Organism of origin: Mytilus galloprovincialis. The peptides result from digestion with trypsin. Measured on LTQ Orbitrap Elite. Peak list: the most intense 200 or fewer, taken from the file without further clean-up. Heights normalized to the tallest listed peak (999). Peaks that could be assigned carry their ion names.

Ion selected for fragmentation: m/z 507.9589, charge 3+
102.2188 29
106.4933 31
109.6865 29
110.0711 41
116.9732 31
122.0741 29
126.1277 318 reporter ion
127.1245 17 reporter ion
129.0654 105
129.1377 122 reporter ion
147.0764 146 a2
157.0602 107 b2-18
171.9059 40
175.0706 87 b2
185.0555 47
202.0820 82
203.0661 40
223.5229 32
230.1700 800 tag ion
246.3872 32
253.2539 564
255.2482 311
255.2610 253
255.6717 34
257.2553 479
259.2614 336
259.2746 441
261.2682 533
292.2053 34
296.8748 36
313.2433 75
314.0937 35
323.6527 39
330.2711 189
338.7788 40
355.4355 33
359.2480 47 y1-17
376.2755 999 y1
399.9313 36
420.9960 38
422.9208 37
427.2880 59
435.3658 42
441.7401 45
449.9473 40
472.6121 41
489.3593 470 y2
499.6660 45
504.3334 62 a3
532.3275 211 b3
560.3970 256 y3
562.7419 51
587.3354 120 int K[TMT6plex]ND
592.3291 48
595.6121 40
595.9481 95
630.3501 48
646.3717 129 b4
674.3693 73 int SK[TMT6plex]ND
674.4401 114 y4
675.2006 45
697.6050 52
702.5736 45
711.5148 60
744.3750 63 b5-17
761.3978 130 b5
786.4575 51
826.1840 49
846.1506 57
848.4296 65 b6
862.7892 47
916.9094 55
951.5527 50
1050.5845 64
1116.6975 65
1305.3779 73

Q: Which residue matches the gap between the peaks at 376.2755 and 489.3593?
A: Subtraction gives 113.0838, which matches the residue mass of leucine or isoleucine (L/I) (113.0841).

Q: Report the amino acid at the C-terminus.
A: That is lysine (K).

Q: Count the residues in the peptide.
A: 10 amino acid residues.

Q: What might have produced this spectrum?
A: SSK[TMT6plex]NDSNAIK[TMT6plex]
Match confidence: confident, 99%
Other candidates: none in contention

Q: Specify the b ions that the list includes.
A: b2, b3, b4, b5 and b6.